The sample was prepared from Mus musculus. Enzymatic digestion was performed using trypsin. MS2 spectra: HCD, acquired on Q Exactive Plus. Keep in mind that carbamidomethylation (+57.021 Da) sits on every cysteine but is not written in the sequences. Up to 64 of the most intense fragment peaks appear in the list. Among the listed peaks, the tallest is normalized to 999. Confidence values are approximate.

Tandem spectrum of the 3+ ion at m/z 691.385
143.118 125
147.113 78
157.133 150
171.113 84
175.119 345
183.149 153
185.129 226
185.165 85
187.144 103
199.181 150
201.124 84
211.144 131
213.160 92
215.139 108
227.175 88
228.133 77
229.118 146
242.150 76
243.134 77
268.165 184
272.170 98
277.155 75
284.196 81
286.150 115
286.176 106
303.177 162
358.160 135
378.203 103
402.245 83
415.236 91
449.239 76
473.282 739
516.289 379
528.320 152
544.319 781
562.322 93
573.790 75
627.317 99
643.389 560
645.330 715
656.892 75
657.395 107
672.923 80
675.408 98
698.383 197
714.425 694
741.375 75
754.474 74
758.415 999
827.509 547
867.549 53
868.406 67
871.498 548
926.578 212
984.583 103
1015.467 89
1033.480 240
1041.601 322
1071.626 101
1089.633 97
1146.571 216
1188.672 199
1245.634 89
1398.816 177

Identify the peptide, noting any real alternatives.
1. LDELQEFSAIVLAVAGLQR - 0.99

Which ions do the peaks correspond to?
- 143.118: internal-AV-28
- 171.113: internal-AV
- 175.119: y1
- 185.165: internal-IV-28
- 201.124: a2
- 213.160: internal-IV
- 215.139: internal-EL-28
- 228.133: internal-VAG
- 229.118: b2
- 242.150: internal-LQ
- 243.134: internal-EL
- 284.196: internal-AIV
- 286.150: y2-17
- 303.177: y2
- 358.160: b3
- 473.282: y4
- 544.319: y5
- 643.389: y6
- 714.425: y7
- 827.509: y8
- 926.578: y9
- 1015.467: b9-18
- 1033.480: b9
- 1146.571: b10
- 1245.634: b11
Probably co-isolated: IATLYLPLFGLLIENVQR, 3+, precursor 691.74. Ions: b2 185.129, b3 286.176, y3 402.245, y4 516.289, b5 562.322, y5 645.330, b6 675.408, y6 758.415, y7 871.498, y8 984.583, y9 1041.601, b10 1089.633, y10 1188.672, y12 1398.816